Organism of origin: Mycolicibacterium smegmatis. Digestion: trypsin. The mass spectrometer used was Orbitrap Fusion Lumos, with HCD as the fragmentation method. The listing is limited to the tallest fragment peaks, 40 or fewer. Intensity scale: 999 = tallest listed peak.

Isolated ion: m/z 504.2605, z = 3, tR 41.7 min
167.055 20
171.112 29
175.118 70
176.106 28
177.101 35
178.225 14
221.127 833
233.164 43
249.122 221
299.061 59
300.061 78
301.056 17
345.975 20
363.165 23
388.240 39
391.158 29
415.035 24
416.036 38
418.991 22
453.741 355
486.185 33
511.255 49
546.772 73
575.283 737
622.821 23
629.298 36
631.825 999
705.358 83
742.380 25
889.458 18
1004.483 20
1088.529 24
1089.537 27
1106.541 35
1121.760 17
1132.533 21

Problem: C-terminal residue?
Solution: R, arginine.

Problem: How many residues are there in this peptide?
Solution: Length: 13 residues.

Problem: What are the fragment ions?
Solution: y1 +R (175.118), y3 +GR (388.240), y7++ (453.741), y8++ +D (511.255), y9++ +A (546.772), y10++ +G (575.283), y11++ +I (631.825), y12++ +F (705.358), b2 +TF (249.122), y5-NH3 (629.298), y6-NH3 (742.380), y8-NH3 (1004.483), y10-NH3 (1132.533), y11-H2O++ (622.821), a2 (221.127), internal IG (171.112), internal GADF (391.158)

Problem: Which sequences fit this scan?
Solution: TFIGADFIEEGRR [near certain, 99%]

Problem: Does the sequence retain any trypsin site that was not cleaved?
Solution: 1, on the C-terminal side of R12.

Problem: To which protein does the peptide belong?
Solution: ABC transporter periplasmic-binding protein YtfQ (MSMEG_1712, A0QT50), residues 139 to 151; number of other genes with the same peptide: 1.

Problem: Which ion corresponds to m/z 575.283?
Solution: The ion y10++ accounts for m/z 575.283: the last 10 residues (GADFIEEGRR), charge 2+.